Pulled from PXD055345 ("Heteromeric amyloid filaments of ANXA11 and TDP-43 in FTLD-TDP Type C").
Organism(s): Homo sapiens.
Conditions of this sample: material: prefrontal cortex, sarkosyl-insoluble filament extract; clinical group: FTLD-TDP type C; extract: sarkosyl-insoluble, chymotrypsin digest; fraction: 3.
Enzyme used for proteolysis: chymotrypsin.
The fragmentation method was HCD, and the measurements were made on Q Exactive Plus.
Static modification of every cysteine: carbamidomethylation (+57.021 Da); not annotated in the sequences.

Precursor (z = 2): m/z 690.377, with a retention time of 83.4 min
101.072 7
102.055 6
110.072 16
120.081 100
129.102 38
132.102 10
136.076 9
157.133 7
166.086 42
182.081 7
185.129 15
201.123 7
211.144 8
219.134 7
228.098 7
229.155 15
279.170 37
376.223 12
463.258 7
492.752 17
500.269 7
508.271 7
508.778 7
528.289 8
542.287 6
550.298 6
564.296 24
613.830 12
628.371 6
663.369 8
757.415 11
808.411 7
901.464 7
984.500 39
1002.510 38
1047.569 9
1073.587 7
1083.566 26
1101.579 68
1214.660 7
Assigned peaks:
| m/z | ion |
|---|---|
| 166.086 | y1 |
| 279.170 | y2 |
| 628.371 | b6 |
| 757.415 | b7 |
| 901.464 | b9 |
| 1002.510 | b10 |
| 1101.579 | b11 |
| 1214.660 | b12 |
| 211.144 | b2-NH3 |
| 984.500 | b10-H2O |
| 492.752 | b10-H2O²⁺ |
| 1083.566 | b11-H2O |
| 542.287 | b11-H2O²⁺ |
| 1073.587 | a11 |
| 201.123 | int TV |
| 102.055 | immonium E |
| 120.081 | immonium F |
Sequences that fit: {"KVGETIESGTVIF": "99%"}
Modifications: none
Intensity explained: 63%
Cleavages seen: 6 of 12
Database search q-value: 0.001
Source protein: Ubiquitin carboxyl-terminal hydrolase CYLD (CYLD, Q9NQC7)
Taxon: Homo sapiens